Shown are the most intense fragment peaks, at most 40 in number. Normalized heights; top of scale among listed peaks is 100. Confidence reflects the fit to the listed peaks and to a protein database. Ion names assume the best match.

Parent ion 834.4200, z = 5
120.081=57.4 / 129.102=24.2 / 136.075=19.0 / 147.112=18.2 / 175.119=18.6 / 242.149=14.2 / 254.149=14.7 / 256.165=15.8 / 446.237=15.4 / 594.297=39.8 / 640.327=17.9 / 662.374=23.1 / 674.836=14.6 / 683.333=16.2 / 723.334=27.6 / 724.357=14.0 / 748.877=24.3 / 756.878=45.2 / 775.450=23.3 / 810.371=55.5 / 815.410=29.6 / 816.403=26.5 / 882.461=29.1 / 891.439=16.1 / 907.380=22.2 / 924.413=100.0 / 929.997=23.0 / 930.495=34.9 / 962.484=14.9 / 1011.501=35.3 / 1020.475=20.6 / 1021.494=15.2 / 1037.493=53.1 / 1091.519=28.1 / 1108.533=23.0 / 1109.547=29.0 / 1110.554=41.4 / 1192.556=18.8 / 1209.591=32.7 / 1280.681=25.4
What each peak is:
y1+: 175.119
y5+: 594.297
y6+: 723.334
y7+: 810.371
y8+: 924.413
y9+: 1037.493
y10+: 1108.533
y11+: 1209.591
b3+: 256.165
b8+: 775.450
b13++: 683.333
b14++: 756.878
y8-NH3+: 907.380
y9-NH3+: 1020.475
y10-NH3+: 1091.519
y11-NH3+: 1192.556
b13-NH3++: 674.836
internal QL: 242.149
immonium F: 120.081
Top hit: AALPSHVVTM[+15.9949]LDNFPTNLHPMSQLSAAVTALNSESNFAR
Match confidence: leaning
Next best: AALPSHVVTMLDNFPTNLHPM[+15.9949]SQLSAAVTALNSESNFAR [doubtful]
Observed mass: 4167.064 Da

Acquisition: The sample derives from Homo sapiens. The digest was prepared with trypsin. Precursor fragmentation: HCD.